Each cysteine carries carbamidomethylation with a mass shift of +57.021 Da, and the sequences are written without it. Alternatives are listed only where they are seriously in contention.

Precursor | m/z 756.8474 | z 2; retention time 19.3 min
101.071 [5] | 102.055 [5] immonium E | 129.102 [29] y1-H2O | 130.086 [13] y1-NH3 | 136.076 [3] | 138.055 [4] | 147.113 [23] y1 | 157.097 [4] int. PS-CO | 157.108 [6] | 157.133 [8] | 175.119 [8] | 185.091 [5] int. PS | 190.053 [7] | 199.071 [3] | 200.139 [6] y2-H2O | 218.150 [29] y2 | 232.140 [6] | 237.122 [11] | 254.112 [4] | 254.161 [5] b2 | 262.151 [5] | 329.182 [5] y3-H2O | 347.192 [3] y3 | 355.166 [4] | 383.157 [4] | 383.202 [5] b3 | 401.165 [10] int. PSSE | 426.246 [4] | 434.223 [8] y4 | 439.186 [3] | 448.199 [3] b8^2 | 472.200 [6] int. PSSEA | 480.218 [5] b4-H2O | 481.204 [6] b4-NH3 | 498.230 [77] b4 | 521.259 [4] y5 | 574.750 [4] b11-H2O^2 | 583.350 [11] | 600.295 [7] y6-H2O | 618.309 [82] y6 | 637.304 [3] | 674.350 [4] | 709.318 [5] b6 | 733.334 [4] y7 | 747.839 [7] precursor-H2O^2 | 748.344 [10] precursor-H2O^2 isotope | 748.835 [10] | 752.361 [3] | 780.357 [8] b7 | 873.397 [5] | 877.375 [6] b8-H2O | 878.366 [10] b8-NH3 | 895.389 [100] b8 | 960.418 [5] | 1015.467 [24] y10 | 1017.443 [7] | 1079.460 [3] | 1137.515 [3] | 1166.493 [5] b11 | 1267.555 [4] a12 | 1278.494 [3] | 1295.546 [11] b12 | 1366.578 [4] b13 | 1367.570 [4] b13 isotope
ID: RPEDPNADPSSEAK - very strong, 99%
Precursor error: -3.3 ppm; Matched intensity: 80%; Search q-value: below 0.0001; Organism: Homo sapiens; Observed mass: 1511.680 Da; Order not fixed by the main ion series: R1-P2, P5-N6

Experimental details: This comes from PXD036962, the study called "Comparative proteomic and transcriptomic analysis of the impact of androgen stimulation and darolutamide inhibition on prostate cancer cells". Organism: Homo sapiens. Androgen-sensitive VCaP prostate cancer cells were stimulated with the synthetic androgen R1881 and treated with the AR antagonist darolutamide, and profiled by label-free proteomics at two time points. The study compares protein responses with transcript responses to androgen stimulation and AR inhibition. Recorded for this sample: strain: VCaP; material: prostate cancer cell line. The peptides come from proteins digested with trypsin. Run on Q Exactive Plus, fragmented with HCD.